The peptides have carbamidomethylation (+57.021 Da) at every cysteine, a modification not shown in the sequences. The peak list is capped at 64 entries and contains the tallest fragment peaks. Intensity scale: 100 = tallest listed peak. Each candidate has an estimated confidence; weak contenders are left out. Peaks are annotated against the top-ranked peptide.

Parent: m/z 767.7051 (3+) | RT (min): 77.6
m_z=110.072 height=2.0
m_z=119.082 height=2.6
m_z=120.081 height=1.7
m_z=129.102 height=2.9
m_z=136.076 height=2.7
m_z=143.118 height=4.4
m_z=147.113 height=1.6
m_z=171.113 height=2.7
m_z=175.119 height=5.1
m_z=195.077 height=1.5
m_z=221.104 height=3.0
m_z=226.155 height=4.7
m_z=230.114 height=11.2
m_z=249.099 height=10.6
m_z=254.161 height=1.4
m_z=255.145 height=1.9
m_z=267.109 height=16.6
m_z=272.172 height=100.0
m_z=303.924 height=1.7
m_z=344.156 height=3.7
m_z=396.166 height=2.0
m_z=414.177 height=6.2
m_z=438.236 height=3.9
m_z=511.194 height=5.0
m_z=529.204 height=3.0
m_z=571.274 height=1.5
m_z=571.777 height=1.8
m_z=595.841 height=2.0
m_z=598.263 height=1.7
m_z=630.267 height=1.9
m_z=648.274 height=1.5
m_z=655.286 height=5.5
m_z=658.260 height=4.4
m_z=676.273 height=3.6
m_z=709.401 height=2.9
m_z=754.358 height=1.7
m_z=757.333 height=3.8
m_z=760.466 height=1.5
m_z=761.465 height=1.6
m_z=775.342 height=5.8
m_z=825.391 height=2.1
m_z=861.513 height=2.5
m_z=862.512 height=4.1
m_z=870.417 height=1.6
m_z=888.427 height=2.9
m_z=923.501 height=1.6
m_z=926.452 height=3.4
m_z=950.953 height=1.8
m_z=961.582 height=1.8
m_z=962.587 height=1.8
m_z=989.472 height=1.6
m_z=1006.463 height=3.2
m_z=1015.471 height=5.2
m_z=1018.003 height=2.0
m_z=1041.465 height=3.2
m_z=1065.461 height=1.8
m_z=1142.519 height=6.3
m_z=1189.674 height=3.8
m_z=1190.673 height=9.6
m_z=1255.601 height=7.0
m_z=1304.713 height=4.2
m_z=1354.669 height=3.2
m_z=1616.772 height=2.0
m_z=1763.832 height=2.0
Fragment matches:
175.12: y1 +R
272.17: y2 +P
709.40: y6
926.45: y8 +GC
1018.00: y18^2
267.11: b2 +EH
414.18: b3 +F
529.20: b4 +D
676.27: b5 +F
775.34: b6 +V
888.43: b7 +L
989.47: b8 +T
1015.47: b18^2
254.16: y2-H2O
255.15: y2-NH3
249.10: b2-H2O
396.17: b3-H2O
511.19: b4-H2O
658.26: b5-H2O
757.33: b6-H2O
870.42: b7-H2O
1006.46: b18-H2O^2
648.27: a5
143.12: int(AV-CO)
171.11: int(AV)
226.16: int(PK)
438.24: int(PKPD)
110.07: imm. H
120.08: imm. F
Rank 1: EHFDFVLTSEAVGCPKPDPR
How sure: firm
Modified residues: only the fixed ones; Formula: C102H153N27O32S; Calculated mass: 2300.0896 Da; Mass error: +1.7 ppm; Matched intensity: 66%; Bonds covered: 11 of 19; Protein: Haloacid dehalogenase-like hydrolase domain-containing protein 3 (Hdhd3, Q9CYW4); Organism: Mus musculus; Observed mass: 2300.093 Da

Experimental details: The material is from Mus musculus. Sample conditions: genotype: wild type; health: healthy. Protein digestion was performed with trypsin. These are HCD spectra acquired on Q Exactive HF-X.